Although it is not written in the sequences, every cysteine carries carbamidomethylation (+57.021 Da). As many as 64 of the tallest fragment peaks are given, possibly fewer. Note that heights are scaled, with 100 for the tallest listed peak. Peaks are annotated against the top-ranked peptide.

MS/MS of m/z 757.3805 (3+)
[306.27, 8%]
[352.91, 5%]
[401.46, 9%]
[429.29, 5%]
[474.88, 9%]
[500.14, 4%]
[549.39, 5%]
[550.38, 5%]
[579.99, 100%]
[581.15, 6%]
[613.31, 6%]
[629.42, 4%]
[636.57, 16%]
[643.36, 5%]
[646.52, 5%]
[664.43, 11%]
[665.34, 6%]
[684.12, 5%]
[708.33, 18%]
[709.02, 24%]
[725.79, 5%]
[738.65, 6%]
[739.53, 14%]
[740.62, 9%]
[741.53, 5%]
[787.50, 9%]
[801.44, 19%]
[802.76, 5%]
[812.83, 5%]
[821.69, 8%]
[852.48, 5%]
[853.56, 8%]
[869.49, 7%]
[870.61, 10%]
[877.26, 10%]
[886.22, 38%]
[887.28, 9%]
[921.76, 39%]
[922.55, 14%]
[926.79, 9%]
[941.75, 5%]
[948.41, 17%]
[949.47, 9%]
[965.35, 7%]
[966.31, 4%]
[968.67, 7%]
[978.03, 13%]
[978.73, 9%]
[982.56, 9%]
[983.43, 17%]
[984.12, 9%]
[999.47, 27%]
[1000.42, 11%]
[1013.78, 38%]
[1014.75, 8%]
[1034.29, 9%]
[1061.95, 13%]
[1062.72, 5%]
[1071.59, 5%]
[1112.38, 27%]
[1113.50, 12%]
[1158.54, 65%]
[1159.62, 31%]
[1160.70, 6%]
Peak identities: 306.27 (y2+ +MR); 549.39 (y4+ +NE); 664.43 (y5+ +D); 801.44 (y6+ +H); 948.41 (y7+ +F); 474.88 (y7++); 1158.54 (y9+ +PI); 579.99 (y9++); 636.57 (y10++ +I); 821.69 (y13++ +EQL); 886.22 (y14++ +E); 921.76 (y15++ +A); 978.03 (y16++ +L); 1013.78 (y17++ +A); 1061.95 (y18++ +P); 429.29 (b4+); 629.42 (b6+ +AE); 999.47 (b9+ +EQL); 983.43 (b17++); 869.49 (b8-NH3+); 852.48 (b15-H2O++); 665.34 (y5+ isotope); 949.47 (y7+ isotope); 1000.42 (b9+ isotope); 1159.62 (y9+ isotope)
Plausible peptides:
- FPALAEEQLIPIFHDNEMR: secure, 99%
PTMs: none
Formula: C103H156N26O30S
Calculated mass: 2269.1201 Da
Explained intensity: 61%
Bond coverage: 13 of 18
Order taken from the database: E7-L9, P11-I12, N16-E17, M18-R19

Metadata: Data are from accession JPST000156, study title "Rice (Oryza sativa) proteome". Sample origin: Oryza sativa. Recorded for this sample: material: undifferentiated cultured cells; extract: tryptic digest. The enzyme used for digestion was trypsin. Instrument for these spectra: LTQ Orbitrap. Expect fragment mass errors of up to 0.5 m/z.